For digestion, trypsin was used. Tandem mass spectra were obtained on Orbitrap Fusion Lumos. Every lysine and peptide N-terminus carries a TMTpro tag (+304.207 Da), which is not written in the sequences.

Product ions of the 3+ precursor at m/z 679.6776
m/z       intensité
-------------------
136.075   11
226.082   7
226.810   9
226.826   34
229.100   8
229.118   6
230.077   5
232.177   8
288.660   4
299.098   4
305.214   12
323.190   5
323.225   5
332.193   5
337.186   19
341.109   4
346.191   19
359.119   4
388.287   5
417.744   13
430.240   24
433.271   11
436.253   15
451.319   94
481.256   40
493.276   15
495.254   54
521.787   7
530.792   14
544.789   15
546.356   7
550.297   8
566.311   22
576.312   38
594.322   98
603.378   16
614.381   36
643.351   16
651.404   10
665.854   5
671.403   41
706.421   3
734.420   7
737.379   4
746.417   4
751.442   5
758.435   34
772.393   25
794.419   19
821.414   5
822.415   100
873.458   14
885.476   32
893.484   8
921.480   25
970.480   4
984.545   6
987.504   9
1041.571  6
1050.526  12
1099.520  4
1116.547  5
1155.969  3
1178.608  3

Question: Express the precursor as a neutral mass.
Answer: 2036.011 Da = 3 × (m/z − 1.00728).

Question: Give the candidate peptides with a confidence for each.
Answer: MGTPMVENDSGYK (0.99)

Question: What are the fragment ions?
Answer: 136.08 is Imm-Y; 229.10 is internal PM; 229.12 is internal VE; 230.08 is internal ND; 305.21 is tag ion; 341.11 is internal END-H2O; 359.12 is internal END; 436.25 is b(1)+; 451.32 is y(1)+; 493.28 is b(2)+; 576.31 is b(3)-H2O+; 594.32 is b(3)+; 614.38 is y(2)+; 671.40 is y(3)+; 758.44 is y(4)+; 794.42 is a(5)+; 822.42 is b(5)+; 873.46 is y(5)+; 893.48 is a(6)+; 921.48 is b(6)+; 970.48 is y(6)-NH3+; 987.50 is y(6)+; 1050.53 is b(7)+; 1099.52 is y(7)-NH3+; 1116.55 is y(7)+

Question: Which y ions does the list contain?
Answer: y1, y2, y3, y4, y5, y6 and y7.

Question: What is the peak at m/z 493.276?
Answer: At m/z 493.276: b(2)+, corresponding to the first 2 residues (MG), charge 1+.

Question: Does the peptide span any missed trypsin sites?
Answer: None were missed.